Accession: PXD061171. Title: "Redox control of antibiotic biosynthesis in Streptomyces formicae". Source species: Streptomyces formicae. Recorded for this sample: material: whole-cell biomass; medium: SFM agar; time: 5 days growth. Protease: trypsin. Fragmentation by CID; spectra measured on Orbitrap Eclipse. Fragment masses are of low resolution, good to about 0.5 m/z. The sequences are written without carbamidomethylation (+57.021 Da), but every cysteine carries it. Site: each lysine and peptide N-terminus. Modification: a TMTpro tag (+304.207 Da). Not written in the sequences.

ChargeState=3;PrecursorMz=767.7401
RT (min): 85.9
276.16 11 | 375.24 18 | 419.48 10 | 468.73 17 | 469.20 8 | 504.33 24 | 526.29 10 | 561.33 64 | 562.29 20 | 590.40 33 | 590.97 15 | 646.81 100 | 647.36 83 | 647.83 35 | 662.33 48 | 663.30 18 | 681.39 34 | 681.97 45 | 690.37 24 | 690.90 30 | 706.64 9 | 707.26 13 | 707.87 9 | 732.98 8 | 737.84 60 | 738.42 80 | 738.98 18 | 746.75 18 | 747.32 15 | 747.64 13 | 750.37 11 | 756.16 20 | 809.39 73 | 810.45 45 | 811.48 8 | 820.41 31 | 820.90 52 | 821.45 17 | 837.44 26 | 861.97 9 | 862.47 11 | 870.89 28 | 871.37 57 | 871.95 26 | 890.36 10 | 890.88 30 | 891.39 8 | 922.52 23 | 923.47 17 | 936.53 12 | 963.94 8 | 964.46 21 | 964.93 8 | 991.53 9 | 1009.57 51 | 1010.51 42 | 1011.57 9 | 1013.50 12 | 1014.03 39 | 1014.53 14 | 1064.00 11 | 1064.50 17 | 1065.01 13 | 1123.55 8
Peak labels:
* 276.16 = y2
* 375.24 = y3
* 504.33 = y4
* 561.33 = y5
* 662.33 = y6
* 809.39 = y7
* 922.52 = y8
* 1009.57 = y9
* 732.98 = y13^2+
* 837.44 = b5
* 936.53 = b6
* 646.81 = b9^2+
* 820.90 = b12^2+
* 871.37 = b13^2+
* 964.46 = b15^2+
* 1014.03 = b16^2+
* 1064.00 = b17^2+
* 991.53 = y9-H2O
* 681.39 = b10-H2O^2+
* 861.97 = b13-H2O^2+
* 690.37 = b4 or b10^2+
* 562.29 = y5 iso1
* 663.30 = y6 iso1
* 810.45 = y7 iso1
* 923.47 = y8 iso1
* 1010.51 = y9 iso1
Sequence: AVNTM(ox)VDQLSLFTGEVTR, 0.99
PTMs: oxidation on M5 | Formula: C93[13C]7H166N24[15N]2O33S | Calculated mass: 2300.2007 Da | Precursor error: -1.0 ppm | Bond coverage: 11 of 17 | Source protein: Circadian input-output histidine kinase CikA (KY5_2675, A0A291Q895) | Taxon: Streptomyces formicae | Neutral mass: 2300.198 Da